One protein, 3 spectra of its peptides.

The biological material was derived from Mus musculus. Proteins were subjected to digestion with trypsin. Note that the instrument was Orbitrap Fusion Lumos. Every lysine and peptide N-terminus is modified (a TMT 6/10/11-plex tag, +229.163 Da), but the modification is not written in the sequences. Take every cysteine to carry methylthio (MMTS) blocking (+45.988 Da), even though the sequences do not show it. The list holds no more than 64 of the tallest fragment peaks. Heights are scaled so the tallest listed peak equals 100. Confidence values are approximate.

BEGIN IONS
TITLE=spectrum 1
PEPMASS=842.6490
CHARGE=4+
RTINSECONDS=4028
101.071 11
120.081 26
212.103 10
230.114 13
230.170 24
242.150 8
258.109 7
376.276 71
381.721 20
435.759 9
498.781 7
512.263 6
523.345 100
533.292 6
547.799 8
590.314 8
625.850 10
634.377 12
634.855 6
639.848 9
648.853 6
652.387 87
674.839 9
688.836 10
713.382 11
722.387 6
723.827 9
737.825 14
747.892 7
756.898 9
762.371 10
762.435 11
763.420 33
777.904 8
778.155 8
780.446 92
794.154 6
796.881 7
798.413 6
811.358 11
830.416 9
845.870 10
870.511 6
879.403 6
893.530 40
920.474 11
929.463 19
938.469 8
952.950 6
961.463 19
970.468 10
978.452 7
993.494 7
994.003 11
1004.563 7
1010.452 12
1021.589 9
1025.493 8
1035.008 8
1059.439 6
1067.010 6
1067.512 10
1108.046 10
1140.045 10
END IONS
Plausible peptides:
  RRAGAEGS(ph)S(ph)NVFSM(ox)FDQTQIQEFK 98%
Annotated peaks:
101.07  imm Q
120.08  imm F
212.10  int. QT-H2O
230.11  int. QT
230.17  tag ion
242.15  int. QI
258.11  int. QE
376.28  y1+
381.72  y4-H2O++
435.76  b6++
498.78  b8-H3PO4++
523.35  y2+
625.85  y8++
634.38  y3-H2O+
652.39  y3+
688.84  b11-H3PO4++
737.83  b11++
747.89  y10-H2O++
756.90  y10++
762.37  b12-H3PO4++
762.44  y4-H2O+
763.42  y4-NH3+
780.45  y4+
798.41  y11-CH4SO++
811.36  b12++
830.42  y11++
845.87  b13-H2O++
870.51  b6+
879.40  b14-H3PO4++
893.53  y5+
938.47  y13-H2O++
1004.56  y6-NH3+
1010.45  b16-H3PO4++
1021.59  y6+
1059.44  b16++

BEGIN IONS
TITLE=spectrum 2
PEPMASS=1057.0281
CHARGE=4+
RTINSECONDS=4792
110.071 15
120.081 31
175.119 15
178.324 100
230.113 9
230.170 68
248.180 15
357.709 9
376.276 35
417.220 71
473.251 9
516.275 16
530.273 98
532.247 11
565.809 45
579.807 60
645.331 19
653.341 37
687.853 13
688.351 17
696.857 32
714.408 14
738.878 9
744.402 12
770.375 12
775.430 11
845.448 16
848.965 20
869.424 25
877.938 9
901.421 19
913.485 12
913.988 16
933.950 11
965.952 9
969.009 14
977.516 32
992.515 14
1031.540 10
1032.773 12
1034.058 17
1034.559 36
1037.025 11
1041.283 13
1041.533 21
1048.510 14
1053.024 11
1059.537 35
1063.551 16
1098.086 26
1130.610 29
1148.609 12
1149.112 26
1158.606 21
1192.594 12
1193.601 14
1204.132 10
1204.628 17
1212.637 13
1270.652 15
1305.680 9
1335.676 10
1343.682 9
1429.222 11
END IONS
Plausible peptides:
  RAGAEGSSNVFSM(ox)FDQTQIQEFKEAFTVIDQNR 99%
Annotated peaks:
120.08  imm F
175.12  y1+
230.11  int. QT
230.17  tag ion
357.71  b5++
417.22  y3+
473.25  b8++
530.27  b9++
532.25  y4+
579.81  b10++
645.33  y5+
653.34  b11++
687.85  b12-H2O++
688.35  b12-H2O++ isotope
696.86  b12++
714.41  b5+
744.40  y6+
770.38  b13++
775.43  y11++
845.45  y7+
848.97  y12++
901.42  b15++
913.49  y13++
913.99  y13++ isotope
969.01  y14-NH3++
977.52  y14++
992.52  y8+
1031.54  a9+
1034.06  y15++
1034.56  y15++ isotope
1041.53  b9-H2O+
1059.54  b9+
1063.55  y9+
1098.09  y16++
1130.61  a10+
1148.61  y17++
1149.11  y17++ isotope
1158.61  b10+
1192.59  y10+
1193.60  y10+ isotope
1204.13  y18-NH3++
1204.63  y18-NH3++ isotope
1212.64  y18++
1305.68  b11+
1343.68  y20++

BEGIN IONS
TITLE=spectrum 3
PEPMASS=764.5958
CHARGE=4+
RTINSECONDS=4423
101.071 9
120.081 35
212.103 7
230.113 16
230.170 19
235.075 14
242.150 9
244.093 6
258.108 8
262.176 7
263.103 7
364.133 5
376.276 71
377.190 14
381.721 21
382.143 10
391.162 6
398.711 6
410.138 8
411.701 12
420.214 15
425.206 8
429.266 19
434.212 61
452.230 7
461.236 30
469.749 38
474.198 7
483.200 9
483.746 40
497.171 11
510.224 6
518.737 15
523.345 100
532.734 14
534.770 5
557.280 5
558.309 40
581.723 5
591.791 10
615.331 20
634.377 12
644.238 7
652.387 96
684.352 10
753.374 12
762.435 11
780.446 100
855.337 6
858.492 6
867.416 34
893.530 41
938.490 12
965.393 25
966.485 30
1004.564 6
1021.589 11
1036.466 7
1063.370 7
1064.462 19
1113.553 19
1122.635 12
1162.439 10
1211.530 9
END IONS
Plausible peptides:
  AGAEGS(ph)S(ph)NVFSM(ox)FDQTQIQEFK 99%
Annotated peaks:
101.07  imm Q
120.08  imm F
212.10  int. QT-H2O
230.11  int. QT
230.17  tag ion
235.08  int. SM(ox)
242.15  int. QI
244.09  int. DQ
258.11  int. QE
262.18  y2++
263.10  int. FD
364.13  int. FSM(ox)-H2O
376.28  y1+
381.72  y4-H2O++
382.14  int. FSM(ox)
391.16  int. FDQ
410.14  int. M(ox)FD
429.27  b3+
497.17  int. SM(ox)FD
523.35  y2+
558.31  b4+
615.33  b5+
634.38  y3-H2O+
652.39  y3+
684.35  b6-H3PO4+
762.44  y4-H2O+
780.45  y4+
893.53  y5+
965.39  b8-H3PO4+
1004.56  y6-NH3+
1021.59  y6+
1063.37  b8+
1064.46  b9-H3PO4+
1122.64  y7+
1162.44  b9+
1211.53  b10-H3PO4+

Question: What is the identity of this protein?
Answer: Myosin regulatory light chain 11 (Myl11, P97457).

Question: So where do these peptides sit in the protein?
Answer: RRAGAEGSSNVFSMFDQTQIQEFK (8-31), RAGAEGSSNVFSMFDQTQIQEFKEAFTVIDQNR (9-41), AGAEGSSNVFSMFDQTQIQEFK (10-31).

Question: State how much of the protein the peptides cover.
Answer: Sequence coverage: 34/169 residues, 20%.